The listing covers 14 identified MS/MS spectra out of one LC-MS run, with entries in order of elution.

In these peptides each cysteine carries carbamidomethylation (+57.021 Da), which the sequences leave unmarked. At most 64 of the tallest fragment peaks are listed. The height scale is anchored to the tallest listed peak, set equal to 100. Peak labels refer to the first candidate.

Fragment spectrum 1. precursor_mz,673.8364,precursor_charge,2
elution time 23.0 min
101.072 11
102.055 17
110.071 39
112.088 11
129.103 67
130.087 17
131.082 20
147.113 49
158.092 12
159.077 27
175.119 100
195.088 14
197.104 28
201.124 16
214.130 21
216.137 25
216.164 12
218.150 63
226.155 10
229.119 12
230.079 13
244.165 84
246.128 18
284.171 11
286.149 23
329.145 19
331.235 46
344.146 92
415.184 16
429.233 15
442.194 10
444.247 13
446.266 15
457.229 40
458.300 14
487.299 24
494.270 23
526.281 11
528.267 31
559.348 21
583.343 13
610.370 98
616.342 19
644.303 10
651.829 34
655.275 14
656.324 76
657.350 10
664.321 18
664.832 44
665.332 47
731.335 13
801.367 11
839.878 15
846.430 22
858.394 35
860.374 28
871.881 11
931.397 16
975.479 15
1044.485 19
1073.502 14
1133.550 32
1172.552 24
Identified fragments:
| m/z | ion |
|---|---|
| 101.072 | immonium Q |
| 102.055 | immonium E |
| 112.088 | immonium R-NH3 |
| 158.092 | y1-NH3 |
| 175.119 | y1 |
| 197.104 | b2-NH3 |
| 214.130 | b2 |
| 286.149 | y2-NH3 |
| 487.299 | y4 |
| 616.342 | y5 |
| 664.832 | prec-H2O²⁺ |
| 665.332 | prec-NH3²⁺ |
| 731.335 | b7 |
| 846.430 | y7 |
| 860.374 | b8 |
| 931.397 | b9 |
| 975.479 | y8 |
| 1044.485 | b10 |
| 1133.550 | y10 |
| 1172.552 | b11 |
Interpretation: GRGTETEEALQR
Estimated probability: 99%
Close rivals: none

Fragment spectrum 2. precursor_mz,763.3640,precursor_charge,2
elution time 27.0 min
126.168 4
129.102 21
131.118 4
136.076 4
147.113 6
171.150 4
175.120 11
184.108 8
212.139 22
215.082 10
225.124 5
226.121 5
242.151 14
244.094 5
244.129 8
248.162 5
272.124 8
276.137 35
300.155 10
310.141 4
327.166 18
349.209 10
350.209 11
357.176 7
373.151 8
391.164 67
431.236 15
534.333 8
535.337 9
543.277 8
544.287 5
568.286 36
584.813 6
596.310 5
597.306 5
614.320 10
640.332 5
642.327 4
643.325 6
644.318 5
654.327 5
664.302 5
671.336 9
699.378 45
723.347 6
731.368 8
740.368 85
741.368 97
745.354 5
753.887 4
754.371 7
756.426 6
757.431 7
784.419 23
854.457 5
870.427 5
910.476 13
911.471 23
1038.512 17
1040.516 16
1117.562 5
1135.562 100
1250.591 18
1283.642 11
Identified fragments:
| m/z | ion |
|---|---|
| 129.102 | y1-H2O |
| 147.113 | y1 |
| 212.139 | b2-CH4SO |
| 248.162 | y2 |
| 276.137 | b2 |
| 310.141 | internal DPP |
| 327.166 | b3-CH4SO |
| 373.151 | b3-H2O |
| 391.164 | b3 |
| 568.286 | y11²⁺ |
| 640.332 | y6 |
| 731.368 | prec-CH4SO²⁺ |
| 870.427 | y8 |
| 1038.512 | y10 |
| 1117.562 | y11-H2O |
| 1135.562 | y11 |
| 1250.591 | y12 |
Interpretation: M[Oxidation]KDPPATETFSGTK
Estimated probability: 99%
Close rivals: none

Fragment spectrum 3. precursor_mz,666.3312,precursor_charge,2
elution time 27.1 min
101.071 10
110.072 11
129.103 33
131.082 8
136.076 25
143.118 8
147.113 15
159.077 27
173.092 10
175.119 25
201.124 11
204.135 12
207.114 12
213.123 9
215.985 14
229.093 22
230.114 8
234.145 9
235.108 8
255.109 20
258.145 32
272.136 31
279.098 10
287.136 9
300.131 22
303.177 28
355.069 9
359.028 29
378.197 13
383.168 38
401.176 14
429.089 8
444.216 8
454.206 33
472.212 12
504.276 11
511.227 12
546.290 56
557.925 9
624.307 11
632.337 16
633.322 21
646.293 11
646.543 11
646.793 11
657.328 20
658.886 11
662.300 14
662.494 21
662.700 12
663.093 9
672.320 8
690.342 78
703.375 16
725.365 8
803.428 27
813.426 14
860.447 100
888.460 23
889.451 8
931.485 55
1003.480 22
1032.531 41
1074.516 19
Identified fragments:
| m/z | ion |
|---|---|
| 129.103 | y1-H2O |
| 147.113 | y1 |
| 173.092 | internal AT |
| 229.093 | b4 |
| 230.114 | internal GAT |
| 234.145 | y2 |
| 258.145 | internal LGS |
| 272.136 | a5 |
| 287.136 | internal GGAT |
| 300.131 | b5 |
| 378.197 | y4 |
| 383.168 | b6-H2O |
| 401.176 | b6 |
| 454.206 | b7-H2O |
| 472.212 | b7 |
| 511.227 | b8-H2O |
| 546.290 | y6 |
| 624.307 | b9-H2O |
| 633.322 | y7 |
| 657.328 | prec-H2O²⁺ |
| 690.342 | y8 |
| 803.428 | y9 |
| 860.447 | y10 |
| 931.485 | y11 |
| 1032.531 | y12 |
Interpretation: GGGGATAGLGSPAGSSK
Estimated probability: 99%
Close rivals: none

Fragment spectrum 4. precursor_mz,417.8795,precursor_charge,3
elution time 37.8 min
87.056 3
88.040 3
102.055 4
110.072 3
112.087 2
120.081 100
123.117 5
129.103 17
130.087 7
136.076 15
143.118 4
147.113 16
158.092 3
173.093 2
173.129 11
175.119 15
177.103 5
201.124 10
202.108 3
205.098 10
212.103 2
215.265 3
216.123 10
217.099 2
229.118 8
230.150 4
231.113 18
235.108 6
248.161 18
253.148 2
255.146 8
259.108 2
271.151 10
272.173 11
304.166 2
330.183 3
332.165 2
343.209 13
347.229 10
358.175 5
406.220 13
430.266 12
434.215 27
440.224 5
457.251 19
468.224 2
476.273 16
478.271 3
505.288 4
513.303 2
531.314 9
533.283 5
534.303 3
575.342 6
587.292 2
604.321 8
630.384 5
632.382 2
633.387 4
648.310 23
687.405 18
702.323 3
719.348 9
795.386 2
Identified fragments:
| m/z | ion |
|---|---|
| 87.056 | immonium N |
| 88.040 | immonium D |
| 112.087 | immonium R-NH3 |
| 120.081 | immonium F |
| 136.076 | immonium Y |
| 158.092 | y1-NH3 |
| 175.119 | y1 |
| 255.146 | y2-NH3 |
| 271.151 | b2 |
| 272.173 | y2 |
| 343.209 | y3 |
| 406.220 | a3 |
| 434.215 | b3 |
| 440.224 | y4-NH3 |
| 457.251 | y4 |
| 505.288 | a4 |
| 533.283 | b4 |
| 587.292 | y5-NH3 |
| 604.321 | y5 |
| 648.310 | b5 |
| 702.323 | y6-NH3 |
| 719.348 | y6 |
| 795.386 | b6 |
Interpretation: RNYVDFNAPR
Estimated probability: 99%
Close rivals: none
Probably co-isolated: FGVTPSVK, 2+, precursor 417.74. Ions: y1 147.113, b2 205.098, b3 304.166, y4 430.266, y5 531.314, y6 630.384, y7 687.405

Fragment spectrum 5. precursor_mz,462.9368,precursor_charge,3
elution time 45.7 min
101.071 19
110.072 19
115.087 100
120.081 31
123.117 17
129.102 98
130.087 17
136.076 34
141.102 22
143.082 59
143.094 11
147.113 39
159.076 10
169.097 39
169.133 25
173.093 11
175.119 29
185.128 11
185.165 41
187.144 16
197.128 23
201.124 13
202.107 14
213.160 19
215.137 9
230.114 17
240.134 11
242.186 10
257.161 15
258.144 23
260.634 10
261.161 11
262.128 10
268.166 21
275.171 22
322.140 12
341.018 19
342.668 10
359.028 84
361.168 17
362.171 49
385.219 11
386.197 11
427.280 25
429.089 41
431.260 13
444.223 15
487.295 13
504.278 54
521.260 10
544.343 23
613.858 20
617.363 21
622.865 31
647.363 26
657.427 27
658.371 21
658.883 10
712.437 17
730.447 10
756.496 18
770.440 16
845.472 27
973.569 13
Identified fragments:
| m/z | ion |
|---|---|
| 101.071 | immonium Q |
| 115.087 | a2 |
| 129.102 | y1-H2O |
| 130.087 | y1-NH3 |
| 143.082 | b2 |
| 147.113 | y1 |
| 230.114 | internal AGT |
| 257.161 | y2-H2O |
| 258.144 | y2-NH3 |
| 275.171 | y2 |
| 385.219 | y3-H2O |
| 504.278 | y4 |
| 613.858 | y11-H2O²⁺ |
| 617.363 | y5 |
| 622.865 | y11²⁺ |
| 712.437 | y6-H2O |
| 730.447 | y6 |
| 770.440 | b8 |
| 845.472 | y7 |
| 973.569 | y8 |
Interpretation: AAGTLKDILTQQK
Estimated probability: 99%
Close rivals: none

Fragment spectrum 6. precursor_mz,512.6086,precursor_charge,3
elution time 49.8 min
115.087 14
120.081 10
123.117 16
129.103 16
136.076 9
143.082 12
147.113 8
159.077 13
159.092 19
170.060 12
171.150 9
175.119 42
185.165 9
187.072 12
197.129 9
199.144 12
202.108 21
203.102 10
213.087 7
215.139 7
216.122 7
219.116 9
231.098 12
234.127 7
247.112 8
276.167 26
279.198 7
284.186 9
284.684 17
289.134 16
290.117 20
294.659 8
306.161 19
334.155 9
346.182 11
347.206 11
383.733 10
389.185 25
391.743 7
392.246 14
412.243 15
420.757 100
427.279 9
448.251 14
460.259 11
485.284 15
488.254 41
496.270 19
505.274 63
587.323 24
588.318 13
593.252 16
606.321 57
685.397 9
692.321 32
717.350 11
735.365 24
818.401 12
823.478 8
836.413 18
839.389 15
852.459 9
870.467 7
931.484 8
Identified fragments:
| m/z | ion |
|---|---|
| 115.087 | a2 |
| 143.082 | b2 |
| 175.119 | y1 |
| 290.117 | b3 |
| 294.659 | y6-H2O²⁺ |
| 346.182 | internal M[Oxidation]VV |
| 347.206 | y3 |
| 389.185 | b4 |
| 448.251 | y4 |
| 460.259 | a5 |
| 488.254 | b5 |
| 505.274 | y5 |
| 587.323 | b6 |
| 606.321 | y6 |
| 717.350 | y7-H2O |
| 735.365 | y7 |
| 818.401 | y8-H2O |
| 836.413 | y8 |
| 931.484 | y9-H2O |
Interpretation: AAM[Oxidation]VVVLTETGTTAR
Estimated probability: 99%
Close rivals: none

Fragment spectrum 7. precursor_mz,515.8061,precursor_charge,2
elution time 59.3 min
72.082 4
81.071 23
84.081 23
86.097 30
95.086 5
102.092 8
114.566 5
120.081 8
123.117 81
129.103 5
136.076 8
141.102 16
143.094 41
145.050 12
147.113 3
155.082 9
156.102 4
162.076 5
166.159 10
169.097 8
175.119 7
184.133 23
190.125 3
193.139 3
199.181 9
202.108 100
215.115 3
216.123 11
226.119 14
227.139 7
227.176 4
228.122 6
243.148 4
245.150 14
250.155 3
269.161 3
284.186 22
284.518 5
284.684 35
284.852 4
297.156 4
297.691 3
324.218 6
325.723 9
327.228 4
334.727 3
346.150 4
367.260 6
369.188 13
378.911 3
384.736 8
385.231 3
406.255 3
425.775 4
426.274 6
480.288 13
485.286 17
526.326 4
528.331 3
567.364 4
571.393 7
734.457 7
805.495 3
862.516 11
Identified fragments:
| m/z | ion |
|---|---|
| 86.097 | immonium L/I |
| 136.076 | immonium Y |
| 141.102 | a2 |
| 169.097 | b2 |
| 175.119 | y1 |
| 226.119 | b3 |
| 269.161 | a4 |
| 297.156 | b4 |
| 480.288 | y9²⁺ |
| 571.393 | y5 |
| 734.457 | y6 |
| 805.495 | y7 |
| 862.516 | y8 |
Interpretation: APGAYGLILR
Estimated probability: 99%
Close rivals: none

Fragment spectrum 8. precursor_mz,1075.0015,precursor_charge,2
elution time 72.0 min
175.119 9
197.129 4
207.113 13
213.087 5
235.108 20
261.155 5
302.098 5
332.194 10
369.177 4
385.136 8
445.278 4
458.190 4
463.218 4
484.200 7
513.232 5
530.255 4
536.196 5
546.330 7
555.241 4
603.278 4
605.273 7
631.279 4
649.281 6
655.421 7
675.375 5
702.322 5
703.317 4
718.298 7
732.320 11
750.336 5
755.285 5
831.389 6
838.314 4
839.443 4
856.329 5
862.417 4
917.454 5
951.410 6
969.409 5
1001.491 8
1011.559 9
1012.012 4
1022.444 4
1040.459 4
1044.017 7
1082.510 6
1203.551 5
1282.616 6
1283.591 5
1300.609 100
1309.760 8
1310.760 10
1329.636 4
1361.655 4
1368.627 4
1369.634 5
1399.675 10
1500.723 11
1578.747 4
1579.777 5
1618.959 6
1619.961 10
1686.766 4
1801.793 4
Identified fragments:
| m/z | ion |
|---|---|
| 197.129 | internal VP |
| 207.113 | a2 |
| 235.108 | b2 |
| 261.155 | y3 |
| 302.098 | internal DGE |
| 332.194 | y4 |
| 445.278 | y5 |
| 463.218 | b4 |
| 546.330 | y6 |
| 631.279 | b6-H2O |
| 649.281 | b6 |
| 675.375 | y7 |
| 732.320 | b7-H2O |
| 750.336 | b7 |
| 755.285 | internal PSDYYE |
| 831.389 | b8-H2O |
| 1001.491 | y9 |
| 1203.551 | y11 |
| 1282.616 | y12-H2O |
| 1283.591 | y12-NH3 |
| 1300.609 | y12 |
| 1399.675 | y13 |
| 1500.723 | y14 |
| 1686.766 | y16 |
| 1801.793 | y17 |
Interpretation: AYIDGETVPSDYYETIAGGK
Estimated probability: 99%
Close rivals: none

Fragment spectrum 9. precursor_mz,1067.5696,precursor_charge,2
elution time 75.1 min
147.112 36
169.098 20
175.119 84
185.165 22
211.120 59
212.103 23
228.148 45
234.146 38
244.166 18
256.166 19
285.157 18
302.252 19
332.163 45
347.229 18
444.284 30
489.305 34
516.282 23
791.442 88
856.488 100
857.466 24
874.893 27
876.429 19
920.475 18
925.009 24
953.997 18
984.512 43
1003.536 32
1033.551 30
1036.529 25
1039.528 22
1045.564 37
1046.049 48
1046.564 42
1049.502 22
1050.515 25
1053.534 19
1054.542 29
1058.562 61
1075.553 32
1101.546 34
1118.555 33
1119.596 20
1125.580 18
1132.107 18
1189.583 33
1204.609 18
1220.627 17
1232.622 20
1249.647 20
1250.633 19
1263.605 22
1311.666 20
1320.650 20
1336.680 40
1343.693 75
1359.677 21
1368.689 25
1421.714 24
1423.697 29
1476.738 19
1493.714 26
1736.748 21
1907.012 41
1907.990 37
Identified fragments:
| m/z | ion |
|---|---|
| 175.119 | y1 |
| 211.120 | b2-NH3 |
| 228.148 | b2 |
| 791.442 | y7 |
| 920.475 | y8 |
| 953.997 | y18²⁺ |
| 1033.551 | y9 |
| 1058.562 | prec-H2O²⁺ |
| 1232.622 | y11-NH3 |
| 1249.647 | y11 |
| 1343.693 | b13 |
| 1421.714 | y13 |
| 1423.697 | b14-NH3 |
| 1907.012 | y18 |
Interpretation: ARPAGFLTASEIEPLSTAFR
Estimated probability: 90%
Close rivals: none

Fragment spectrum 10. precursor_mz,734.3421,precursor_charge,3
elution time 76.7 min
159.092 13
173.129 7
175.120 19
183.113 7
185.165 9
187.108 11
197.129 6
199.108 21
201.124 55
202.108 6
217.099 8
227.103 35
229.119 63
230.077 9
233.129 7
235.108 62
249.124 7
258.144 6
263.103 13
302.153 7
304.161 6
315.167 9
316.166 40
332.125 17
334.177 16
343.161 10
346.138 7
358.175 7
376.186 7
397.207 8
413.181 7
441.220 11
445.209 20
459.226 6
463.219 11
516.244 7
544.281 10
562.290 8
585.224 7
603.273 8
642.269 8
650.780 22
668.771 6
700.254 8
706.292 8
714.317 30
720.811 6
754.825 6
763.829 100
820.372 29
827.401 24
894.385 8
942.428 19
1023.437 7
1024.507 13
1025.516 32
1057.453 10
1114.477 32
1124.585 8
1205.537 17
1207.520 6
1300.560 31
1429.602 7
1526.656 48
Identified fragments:
| m/z | ion |
|---|---|
| 159.092 | immonium W |
| 175.120 | y1 |
| 187.108 | internal SV |
| 199.108 | internal PE-CO |
| 201.124 | a2 |
| 217.099 | internal FS-H2O |
| 227.103 | internal PE |
| 229.119 | b2 |
| 235.108 | internal FS |
| 258.144 | internal LGS |
| 304.161 | y2 |
| 316.166 | internal FSV-H2O |
| 334.177 | internal FSV |
| 358.175 | b3-H2O |
| 376.186 | b3 |
| 413.181 | internal PEW |
| 441.220 | y3 |
| 445.209 | b4-H2O |
| 463.219 | b4 |
| 544.281 | b5-H2O |
| 562.290 | b5 |
| 642.269 | y11-NH3²⁺ |
| 650.780 | y11²⁺ |
| 700.254 | internal PEWGDD |
| 706.292 | y12-H2O²⁺ |
| 714.317 | y6 |
| 754.825 | y13-H2O²⁺ |
| 763.829 | y13²⁺ |
| 820.372 | y14²⁺ |
| 827.401 | y7 |
| 942.428 | y8 |
| 1057.453 | y9 |
| 1114.477 | y10 |
| 1300.560 | y11 |
| 1429.602 | y12 |
| 1526.656 | y13 |
Interpretation: VEFSVIPEWGDDLGSEHER
Estimated probability: 99%
Close rivals: none

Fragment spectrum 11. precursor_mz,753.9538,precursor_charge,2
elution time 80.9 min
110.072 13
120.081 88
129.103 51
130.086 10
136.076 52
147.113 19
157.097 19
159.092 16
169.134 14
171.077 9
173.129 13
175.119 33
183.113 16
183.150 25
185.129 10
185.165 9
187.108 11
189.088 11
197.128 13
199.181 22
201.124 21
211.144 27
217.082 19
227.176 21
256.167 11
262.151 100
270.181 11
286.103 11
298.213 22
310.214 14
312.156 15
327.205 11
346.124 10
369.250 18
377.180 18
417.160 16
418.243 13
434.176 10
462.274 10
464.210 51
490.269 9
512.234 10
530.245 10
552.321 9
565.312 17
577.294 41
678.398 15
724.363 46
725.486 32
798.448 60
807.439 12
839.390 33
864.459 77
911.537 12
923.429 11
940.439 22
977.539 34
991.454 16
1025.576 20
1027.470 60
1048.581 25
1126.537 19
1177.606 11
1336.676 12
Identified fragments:
| m/z | ion |
|---|---|
| 175.119 | y1 |
| 199.181 | a2 |
| 227.176 | b2 |
| 298.213 | b3 |
| 369.250 | b4 |
| 798.448 | y7 |
| 911.537 | y8 |
| 1025.576 | y9 |
Interpretation: LLAALNLPQVGEIR
Estimated probability: 90%
Close rivals: none
Probably co-isolated: LSEEALGEIFGVSR, 2+, precursor 753.89. Ions: b2 201.124, y2 262.151, y4 418.243, b5 530.245, y5 565.312, y6 678.398, y7 807.439, y8 864.459, y9 977.539, y10 1048.581

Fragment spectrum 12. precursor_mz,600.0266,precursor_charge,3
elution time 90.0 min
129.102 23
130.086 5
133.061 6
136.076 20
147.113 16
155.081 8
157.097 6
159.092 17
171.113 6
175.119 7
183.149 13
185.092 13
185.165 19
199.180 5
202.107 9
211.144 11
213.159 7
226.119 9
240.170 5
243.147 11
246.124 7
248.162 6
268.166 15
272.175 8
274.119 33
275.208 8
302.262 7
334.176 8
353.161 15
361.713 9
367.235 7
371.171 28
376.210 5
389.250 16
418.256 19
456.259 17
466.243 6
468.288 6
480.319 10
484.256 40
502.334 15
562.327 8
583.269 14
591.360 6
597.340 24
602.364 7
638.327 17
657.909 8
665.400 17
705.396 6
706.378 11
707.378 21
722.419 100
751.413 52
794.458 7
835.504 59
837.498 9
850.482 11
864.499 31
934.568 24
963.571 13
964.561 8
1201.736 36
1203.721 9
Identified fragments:
| m/z | ion |
|---|---|
| 129.102 | y1-H2O |
| 130.086 | y1-NH3 |
| 136.076 | immonium Y |
| 147.113 | y1 |
| 155.081 | internal PG |
| 157.097 | internal PS-CO |
| 159.092 | immonium W |
| 171.113 | internal GI |
| 183.149 | a2 |
| 185.092 | internal PS |
| 185.165 | internal IV-CO |
| 211.144 | b2 |
| 213.159 | internal IV |
| 243.147 | internal NK |
| 246.124 | internal SW-CO |
| 268.166 | internal IPG |
| 274.119 | internal SW |
| 275.208 | y2 |
| 334.176 | internal IGY |
| 353.161 | internal PSW-H2O |
| 361.713 | y6²⁺ |
| 367.235 | internal PGIV |
| 371.171 | internal PSW |
| 389.250 | y3 |
| 418.256 | y7²⁺ |
| 456.259 | a4 |
| 466.243 | b4-H2O |
| 480.319 | internal PGIVI |
| 484.256 | b4 |
| 502.334 | y4 |
| 562.327 | y15³⁺ |
| 597.340 | b5 |
| 638.327 | internal PSWIPG |
| 657.909 | y12²⁺ |
| 665.400 | y5 |
| 705.396 | y6-NH3 |
| 722.419 | y6 |
| 751.413 | b7 |
| 835.504 | y7 |
| 864.499 | b8 |
| 934.568 | y8 |
| 963.571 | b9 |
| 1201.736 | y11 |
Interpretation: IPSWIPGIVIGYLNKK
Estimated probability: 98%
Close rivals: none

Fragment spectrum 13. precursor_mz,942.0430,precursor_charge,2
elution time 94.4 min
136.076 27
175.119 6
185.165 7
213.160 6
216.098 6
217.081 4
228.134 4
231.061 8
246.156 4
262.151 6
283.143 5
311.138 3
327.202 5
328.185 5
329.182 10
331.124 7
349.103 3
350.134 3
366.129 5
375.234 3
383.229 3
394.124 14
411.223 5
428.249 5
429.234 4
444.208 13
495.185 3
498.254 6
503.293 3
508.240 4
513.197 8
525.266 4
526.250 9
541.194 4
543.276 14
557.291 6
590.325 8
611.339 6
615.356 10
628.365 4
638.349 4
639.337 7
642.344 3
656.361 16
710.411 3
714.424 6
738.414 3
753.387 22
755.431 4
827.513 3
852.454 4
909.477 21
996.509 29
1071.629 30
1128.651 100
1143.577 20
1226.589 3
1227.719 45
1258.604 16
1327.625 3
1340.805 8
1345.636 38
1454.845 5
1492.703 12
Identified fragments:
| m/z | ion |
|---|---|
| 175.119 | y1 |
| 185.165 | a2 |
| 213.160 | b2 |
| 216.098 | internal TN |
| 217.081 | internal DT |
| 228.134 | internal NL |
| 246.156 | y2 |
| 327.202 | internal NLV |
| 328.185 | b3 |
| 329.182 | internal TNL |
| 331.124 | internal DTN |
| 411.223 | b4-H2O |
| 428.249 | internal TNLV |
| 429.234 | b4 |
| 444.208 | internal LDTN |
| 525.266 | b5-H2O |
| 526.250 | b5-NH3 |
| 543.276 | b5 |
| 615.356 | y6 |
| 628.365 | a6 |
| 638.349 | b6-H2O |
| 639.337 | b6-NH3 |
| 656.361 | b6 |
| 714.424 | y7 |
| 755.431 | b7 |
| 827.513 | y8 |
| 1071.629 | y10 |
| 1128.651 | y11 |
| 1227.719 | y12 |
| 1340.805 | y13 |
| 1454.845 | y14 |
Interpretation: VLDTNLVGPFLVAQAVAR
Estimated probability: 99%
Close rivals: none

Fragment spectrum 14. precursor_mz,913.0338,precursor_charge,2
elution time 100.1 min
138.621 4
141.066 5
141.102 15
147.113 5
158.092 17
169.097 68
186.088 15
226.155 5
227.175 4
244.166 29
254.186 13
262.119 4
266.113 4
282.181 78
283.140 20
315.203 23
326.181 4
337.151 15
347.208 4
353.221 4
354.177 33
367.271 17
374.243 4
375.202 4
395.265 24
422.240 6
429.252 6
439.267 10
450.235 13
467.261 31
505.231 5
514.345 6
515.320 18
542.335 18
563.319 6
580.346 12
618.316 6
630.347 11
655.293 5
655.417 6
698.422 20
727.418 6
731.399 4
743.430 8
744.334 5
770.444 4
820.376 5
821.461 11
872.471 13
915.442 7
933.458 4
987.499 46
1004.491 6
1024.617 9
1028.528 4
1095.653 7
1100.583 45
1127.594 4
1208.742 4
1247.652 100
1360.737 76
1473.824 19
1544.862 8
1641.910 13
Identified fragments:
| m/z | ion |
|---|---|
| 147.113 | y1 |
| 262.119 | b3 |
| 347.208 | a4 |
| 375.202 | b4 |
| 698.422 | y7 |
| 1024.617 | y11 |
| 1095.653 | y12 |
| 1208.742 | y13 |
Interpretation: GFGILELAGGLVPQGGLVK
Estimated probability: 90%
Close rivals: none

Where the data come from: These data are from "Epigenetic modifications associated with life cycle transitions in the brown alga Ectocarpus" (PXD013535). The analysed material came from Ectocarpus siliculosus. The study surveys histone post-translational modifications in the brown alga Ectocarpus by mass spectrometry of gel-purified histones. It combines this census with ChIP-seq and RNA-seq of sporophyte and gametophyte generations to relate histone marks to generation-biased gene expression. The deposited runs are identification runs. Histones acid-extracted from isolated nuclei, TCA-precipitated, separated on 14% SDS-PAGE; bands excised and digested with trypsin/LysC (or chymotrypsin, ArgC, elastase); nanoLC-MS/MS on Q Exactive HF-X or TripleTOF 6600, Mascot search. Sample details: strain: Ec32; material: histones from isolated nuclei; extract: acid-extracted histones, SDS-PAGE gel band, protease digest. Digestion of the proteins employed trypsin. How were the spectra acquired? On Q Exactive HF-X, using HCD.